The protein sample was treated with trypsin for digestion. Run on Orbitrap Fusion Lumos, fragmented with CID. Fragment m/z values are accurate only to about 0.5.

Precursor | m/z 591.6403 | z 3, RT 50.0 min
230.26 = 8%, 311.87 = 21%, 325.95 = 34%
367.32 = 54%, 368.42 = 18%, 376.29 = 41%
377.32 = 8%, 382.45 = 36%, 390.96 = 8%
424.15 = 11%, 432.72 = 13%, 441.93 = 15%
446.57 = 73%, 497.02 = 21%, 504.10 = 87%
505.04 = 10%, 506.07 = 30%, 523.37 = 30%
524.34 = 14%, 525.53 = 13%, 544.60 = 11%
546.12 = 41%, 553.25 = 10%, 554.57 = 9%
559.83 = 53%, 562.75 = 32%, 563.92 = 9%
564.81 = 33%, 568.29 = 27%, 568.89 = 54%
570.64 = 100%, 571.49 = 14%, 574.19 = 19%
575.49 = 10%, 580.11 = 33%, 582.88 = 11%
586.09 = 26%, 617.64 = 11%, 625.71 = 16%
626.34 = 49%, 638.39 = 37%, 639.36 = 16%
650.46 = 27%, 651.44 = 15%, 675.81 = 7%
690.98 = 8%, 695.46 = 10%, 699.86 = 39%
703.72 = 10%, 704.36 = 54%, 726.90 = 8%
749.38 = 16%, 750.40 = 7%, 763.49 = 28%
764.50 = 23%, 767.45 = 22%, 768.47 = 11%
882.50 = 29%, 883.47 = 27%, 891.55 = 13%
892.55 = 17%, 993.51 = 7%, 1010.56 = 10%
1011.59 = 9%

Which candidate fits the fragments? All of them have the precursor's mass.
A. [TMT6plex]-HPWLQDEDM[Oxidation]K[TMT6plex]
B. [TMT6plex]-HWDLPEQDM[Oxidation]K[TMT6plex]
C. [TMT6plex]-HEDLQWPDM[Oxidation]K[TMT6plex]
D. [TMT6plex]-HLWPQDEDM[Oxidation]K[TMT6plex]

Best fit: A

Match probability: 0.99
What each peak is: 325.95 is b3++; 367.32 is b1; 368.42 is b1 iso1; 376.29 is y1; 377.32 is y1 iso1; 382.45 is b4++; 441.93 is y5++; 446.57 is b5++; 504.10 is b6++; 506.07 is y6++; 523.37 is y2; 562.75 is y7++; 568.29 is b7++; 638.39 is y3; 639.36 is y3 iso1; 650.46 is b3; 651.44 is b3 iso1; 749.38 is y4-H2O; 763.49 is b4; 767.45 is y4; 768.47 is y4 iso1; 882.50 is y5; 891.55 is b5; 993.51 is y6-NH3; 1010.56 is y6